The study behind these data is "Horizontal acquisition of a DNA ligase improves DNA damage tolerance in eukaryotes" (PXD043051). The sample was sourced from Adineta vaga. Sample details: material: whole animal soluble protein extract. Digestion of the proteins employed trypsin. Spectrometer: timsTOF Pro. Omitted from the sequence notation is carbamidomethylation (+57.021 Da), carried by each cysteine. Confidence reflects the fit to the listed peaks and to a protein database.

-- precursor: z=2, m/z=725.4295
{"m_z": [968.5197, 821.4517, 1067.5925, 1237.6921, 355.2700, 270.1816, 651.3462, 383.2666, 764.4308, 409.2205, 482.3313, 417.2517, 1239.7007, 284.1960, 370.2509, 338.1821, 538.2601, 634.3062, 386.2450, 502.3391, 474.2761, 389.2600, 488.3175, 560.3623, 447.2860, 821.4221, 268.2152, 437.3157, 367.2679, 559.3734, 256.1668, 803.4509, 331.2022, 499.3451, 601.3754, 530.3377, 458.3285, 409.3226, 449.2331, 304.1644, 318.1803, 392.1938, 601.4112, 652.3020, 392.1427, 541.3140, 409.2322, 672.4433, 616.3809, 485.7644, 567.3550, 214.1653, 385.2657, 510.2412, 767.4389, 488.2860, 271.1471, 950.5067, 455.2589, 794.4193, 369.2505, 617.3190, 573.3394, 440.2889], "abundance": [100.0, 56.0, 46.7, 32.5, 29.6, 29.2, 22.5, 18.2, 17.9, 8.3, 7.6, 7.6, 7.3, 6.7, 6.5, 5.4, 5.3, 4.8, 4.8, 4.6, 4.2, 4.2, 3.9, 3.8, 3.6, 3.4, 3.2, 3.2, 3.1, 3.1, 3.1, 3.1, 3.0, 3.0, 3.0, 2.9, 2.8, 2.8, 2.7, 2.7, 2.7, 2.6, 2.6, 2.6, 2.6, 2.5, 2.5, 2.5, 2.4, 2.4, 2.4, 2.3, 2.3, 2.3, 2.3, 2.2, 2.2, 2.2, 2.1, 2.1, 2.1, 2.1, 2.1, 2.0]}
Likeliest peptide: no peptide assigned